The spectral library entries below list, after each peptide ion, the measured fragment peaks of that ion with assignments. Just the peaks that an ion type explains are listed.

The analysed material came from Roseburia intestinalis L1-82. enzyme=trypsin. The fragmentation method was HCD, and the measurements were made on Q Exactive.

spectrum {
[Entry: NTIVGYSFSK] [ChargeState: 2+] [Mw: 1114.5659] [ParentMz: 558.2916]
|peak_mz|RA|label|
|---|---|---|
|84.081|23|K-NH3 immonium|
|86.097|100|L/I immonium|
|87.056|6|a1|
|120.081|23|F immonium|
|129.102|35|y1-H2O|
|130.086|7|y1-NH3|
|136.076|21|Y immonium|
|147.113|12|y1|
|187.144|20|internal TI-CO|
|188.103|20|a2|
|197.128|7|internal TI-H2O|
|198.087|23|b2-H2O|
|215.139|8|internal TI|
|216.098|22|b2|
|216.134|3|y2-H2O|
|234.144|10|y2|
|235.107|4|internal SF|
|308.123|3|internal GYS|
|311.171|12|b3-H2O|
|329.181|7|b3|
|381.213|6|y3|
|468.245|7|y4|
|631.305|4|y5|
|688.329|22|y6|
|787.397|22|y7|
|900.486|7|y8|
}
Estimated probability: 99%

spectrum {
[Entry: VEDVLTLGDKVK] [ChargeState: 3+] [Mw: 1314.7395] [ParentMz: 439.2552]
|peak_mz|RA|label|
|---|---|---|
|102.055|52|E immonium|
|129.102|100|y1-H2O|
|130.086|40|y1-NH3|
|147.113|50|y1|
|201.123|69|a2|
|228.171|9|y2-H2O|
|229.118|22|b2|
|246.181|13|y2|
|344.145|37|b3|
|374.276|14|y3|
|400.219|17|internal GDKV|
|546.324|58|y5|
|659.407|27|y6|
|760.455|34|y7|
|873.539|23|y8|
}
Estimated probability: 99%

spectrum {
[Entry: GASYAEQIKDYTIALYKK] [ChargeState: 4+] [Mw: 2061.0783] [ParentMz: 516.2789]
|peak_mz|RA|label|
|---|---|---|
|147.113|29|y1|
|216.098|20|b3|
|257.197|7|y2-H2O|
|275.207|50|y2|
|304.129|8|internal ASY-H2O|
|311.700|11|y5²⁺|
|322.139|9|internal ASY|
|329.145|48|internal AEQ|
|361.151|8|b4-H2O|
|438.271|55|y3|
|442.230|15|internal AEQI|
|508.240|8|internal KDYT|
|551.355|43|y4|
|621.858|9|y10²⁺|
|622.393|100|y5|
|733.422|10|y12-H2O²⁺|
|735.476|32|y6|
|797.944|7|y13-H2O²⁺|
|806.949|10|y13²⁺|
|836.524|11|y7|
|842.467|39|y14²⁺|
|931.454|9|b9-NH3|
|1114.613|25|y9|
|1242.716|14|y10|
}
Estimated probability: 99%

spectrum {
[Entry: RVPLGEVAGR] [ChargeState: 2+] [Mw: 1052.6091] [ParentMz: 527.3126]
|peak_mz|RA|label|
|---|---|---|
|84.045|15|E-H2O immonium|
|86.097|36|L/I immonium|
|102.055|11|E immonium|
|112.087|51|R-NH3 immonium|
|129.113|4|a1|
|157.108|64|y1-H2O|
|158.092|33|y1-NH3|
|169.133|24|internal VP-CO|
|171.112|4|internal LG|
|175.119|68|y1|
|183.149|15|internal PL-CO|
|197.128|15|internal VP|
|211.144|11|internal PL|
|215.114|29|y2-NH3|
|228.181|40|a2|
|232.140|8|y2|
|239.150|19|b2-NH3|
|256.177|38|b2|
|286.151|26|y3-NH3|
|303.177|7|y3|
|397.208|8|internal PLGE|
|399.726|27|y8²⁺|
|402.246|39|y4|
|496.277|7|internal PLGEV|
|518.306|17|p-H2O²⁺|
|518.799|98|p-NH3²⁺|
|588.308|25|y6|
|624.383|11|a6|
|652.376|57|b6|
|701.391|9|y7|
|723.451|4|a7|
|751.444|16|b7|
|794.488|8|a8|
|798.446|100|y8|
|822.481|15|b8|
|879.505|18|b9|
|897.514|48|y9|
}
Estimated probability: 99%

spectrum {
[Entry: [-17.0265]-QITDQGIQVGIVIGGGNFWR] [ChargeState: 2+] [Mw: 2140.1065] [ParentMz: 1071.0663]
|peak_mz|RA|label|
|---|---|---|
|171.113|4|internal GI|
|175.119|17|y1|
|186.087|4|internal QG|
|197.128|7|a2|
|217.082|10|internal TD|
|225.123|4|b2|
|228.134|5|internal QV|
|242.150|5|internal IQ|
|244.093|10|internal DQ|
|270.180|4|internal VGI|
|299.171|7|internal QGI|
|301.114|5|internal DQG|
|308.160|3|b3-H2O|
|326.171|11|b3|
|327.129|5|internal TDQ-H2O|
|344.171|3|y2-NH3|
|345.140|14|internal TDQ|
|361.198|6|y2|
|402.162|7|internal TDQG|
|423.187|6|b4-H2O|
|441.197|14|b4|
|458.224|8|internal ITDQ|
|508.265|4|y3|
|551.246|5|b5-H2O|
|569.256|15|b5|
|608.266|9|b6-H2O|
|609.248|7|b6-NH3|
|622.308|3|y4|
|626.278|100|b6|
|679.331|5|y5|
|711.367|8|a7|
|736.351|8|y6|
|739.361|20|b7|
|776.347|4|y7-NH3|
|793.373|50|y7|
|867.421|4|b8|
|906.458|35|y8|
|948.478|4|b9-H2O|
|966.491|14|b9|
|1005.526|42|y9|
|1023.514|4|b10|
|1118.607|7|y10|
|1175.631|68|y11|
|1274.701|26|y12|
|1385.740|7|y13-NH3|
|1402.759|40|y13|
|1515.850|4|y14|
|1572.865|12|y15|
}
Estimated probability: 99%